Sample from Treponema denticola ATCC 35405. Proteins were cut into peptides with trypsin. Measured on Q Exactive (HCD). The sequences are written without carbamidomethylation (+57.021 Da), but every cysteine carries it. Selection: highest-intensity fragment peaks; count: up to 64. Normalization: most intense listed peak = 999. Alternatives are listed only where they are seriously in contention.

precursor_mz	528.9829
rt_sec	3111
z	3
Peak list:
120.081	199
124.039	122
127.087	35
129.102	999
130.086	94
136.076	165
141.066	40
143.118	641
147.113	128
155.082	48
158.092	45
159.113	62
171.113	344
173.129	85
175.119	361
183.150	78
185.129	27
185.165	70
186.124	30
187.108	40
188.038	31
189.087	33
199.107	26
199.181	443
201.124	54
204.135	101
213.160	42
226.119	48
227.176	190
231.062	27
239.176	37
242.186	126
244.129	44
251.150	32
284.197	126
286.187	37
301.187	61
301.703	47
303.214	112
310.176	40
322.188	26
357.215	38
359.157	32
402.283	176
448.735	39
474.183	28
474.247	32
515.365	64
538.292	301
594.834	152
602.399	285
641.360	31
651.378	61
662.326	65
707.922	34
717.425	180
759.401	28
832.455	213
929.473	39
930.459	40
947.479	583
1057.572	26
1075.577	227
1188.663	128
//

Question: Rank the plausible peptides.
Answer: AVIILKDDDSLVKR 99%

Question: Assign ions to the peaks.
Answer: y1 at 175.12, y2 at 303.21, y3 at 402.28, y4 at 515.37, y5 at 602.40, y5^2 at 301.70, y6 at 717.43, y7 at 832.46, y8 at 947.48, y8^2 at 474.25, y9 at 1075.58, y9^2 at 538.29, y10 at 1188.66, y10^2 at 594.83, y11^2 at 651.38, y12^2 at 707.92, b2 at 171.11, b3 at 284.20, y1-NH3 at 158.09, y2-NH3 at 286.19, y8-H2O at 929.47, y8-NH3 at 930.46, y9-H2O at 1057.57, a2 at 143.12, int SL-CO at 173.13, int VI-CO at 185.17, int II-CO at 199.18, int SL at 201.12, int VI at 213.16, int II at 227.18, int DD at 231.06, int LK at 242.19, int KD at 244.13, int LKD at 357.22, int KDD at 359.16, int KDDD at 474.18